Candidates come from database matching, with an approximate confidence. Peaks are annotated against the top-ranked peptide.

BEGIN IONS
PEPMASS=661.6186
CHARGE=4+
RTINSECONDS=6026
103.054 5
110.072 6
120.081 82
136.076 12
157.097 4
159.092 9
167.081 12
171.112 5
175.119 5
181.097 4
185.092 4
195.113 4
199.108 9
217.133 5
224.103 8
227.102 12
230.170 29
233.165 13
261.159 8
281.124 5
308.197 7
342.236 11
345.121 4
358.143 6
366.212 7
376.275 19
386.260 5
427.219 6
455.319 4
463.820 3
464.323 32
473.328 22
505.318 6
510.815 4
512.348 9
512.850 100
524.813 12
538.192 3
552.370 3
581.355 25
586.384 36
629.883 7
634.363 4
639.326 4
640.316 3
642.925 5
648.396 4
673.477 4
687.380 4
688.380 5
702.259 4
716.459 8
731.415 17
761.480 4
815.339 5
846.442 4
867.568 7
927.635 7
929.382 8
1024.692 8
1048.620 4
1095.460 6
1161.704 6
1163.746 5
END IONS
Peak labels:
  376.275 y1
  473.328 y2
  927.635 y4
  464.323 y4^2+
  1024.692 y5
  512.850 y5^2+
  342.236 y5^3+
  586.384 y6^2+
  642.925 y7^2+
  716.459 y8^2+
  345.121 b3
  702.259 b6
  815.339 b7
  929.382 b9
  455.319 y2-H2O
  1095.460 b11-H2O
  157.097 P[+15.9949]A-CO internal
  171.112 LG internal
  185.092 P[+15.9949]A internal
  195.113 PP internal
  199.108 PE-CO internal
  227.102 PE internal
  233.165 FI-CO internal
  261.159 FI internal
  358.143 PEM internal
  552.370 PPK[+229.1629] internal
  120.081 Imm-F
  230.170 cleaved tag
ID: C[+57.0215]P[+15.9949]APEMLGGPSVFIFPPK[+229.1629]PK[+229.1629]
Confidence: tentative, 55%
Alternatives: C[+57.0215]PAPEM[+15.9949]LGGPSVFIFPPK[+229.1629]PK[+229.1629] (doubtful, 35%); C[+57.0215]PAP[+15.9949]EMLGGPSVFIFPPK[+229.1629]PK[+229.1629] (doubtful, 5%)

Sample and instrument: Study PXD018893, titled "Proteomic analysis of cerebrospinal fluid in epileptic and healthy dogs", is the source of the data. The sample analysed here came from Canis lupus familiaris. CSF proteins (35 µg) reduced, alkylated, acetone-precipitated, trypsin-digested, TMT sixplex labelled with pooled internal standard; nanoLC on 50 cm PepMap C18, 120 min gradient, Q Exactive Plus positive mode DDA Top8 with HCD. Conditions of this sample: material: cerebrospinal fluid. Protease for the digest: trypsin. Acquired on Q Exactive Plus.